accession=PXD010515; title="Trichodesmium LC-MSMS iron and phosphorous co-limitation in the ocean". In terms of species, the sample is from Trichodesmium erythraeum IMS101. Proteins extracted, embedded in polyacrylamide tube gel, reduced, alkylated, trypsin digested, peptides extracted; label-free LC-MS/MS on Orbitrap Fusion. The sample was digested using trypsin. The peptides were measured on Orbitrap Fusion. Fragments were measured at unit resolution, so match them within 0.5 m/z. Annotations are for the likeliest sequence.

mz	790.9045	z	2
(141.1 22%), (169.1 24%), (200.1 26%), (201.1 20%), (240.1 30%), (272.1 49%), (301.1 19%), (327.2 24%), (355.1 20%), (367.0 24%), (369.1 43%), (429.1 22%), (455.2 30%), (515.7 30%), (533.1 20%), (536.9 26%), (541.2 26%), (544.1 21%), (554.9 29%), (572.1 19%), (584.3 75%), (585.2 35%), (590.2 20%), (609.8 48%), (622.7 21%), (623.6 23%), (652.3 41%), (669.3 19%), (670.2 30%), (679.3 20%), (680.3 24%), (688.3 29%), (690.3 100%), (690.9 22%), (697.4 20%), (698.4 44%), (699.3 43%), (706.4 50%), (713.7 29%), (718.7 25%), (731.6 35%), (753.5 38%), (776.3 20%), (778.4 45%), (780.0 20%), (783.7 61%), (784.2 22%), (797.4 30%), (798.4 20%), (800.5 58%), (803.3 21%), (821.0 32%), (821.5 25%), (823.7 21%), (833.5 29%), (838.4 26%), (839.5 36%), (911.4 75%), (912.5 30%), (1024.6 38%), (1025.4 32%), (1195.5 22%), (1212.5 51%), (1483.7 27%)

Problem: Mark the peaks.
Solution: 141.1: a2, 169.1: b2, 240.1: b3, 272.1: y2, 369.1: b4, 584.3: y5, 585.2: y5 isotope, 652.3: b7-H2O, 670.2: b7, 680.3: y6-H2O, 698.4: y6, 797.4: y7, 911.4: y8, 912.5: y8 isotope, 1024.6: y9, 1025.4: y9 isotope, 1195.5: y11-NH3, 1212.5: y11, 1483.7: y14

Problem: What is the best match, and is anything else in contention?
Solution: PAAESTLNVNPSQPR - near certain, 99%

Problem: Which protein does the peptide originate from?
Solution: Serine/threonine protein kinase (Tery_2829, Q110S1), residues 287 to 301.

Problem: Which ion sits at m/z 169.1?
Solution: m/z 169.1 is identified as b2, representing the first 2 residues (PA), charge 1+.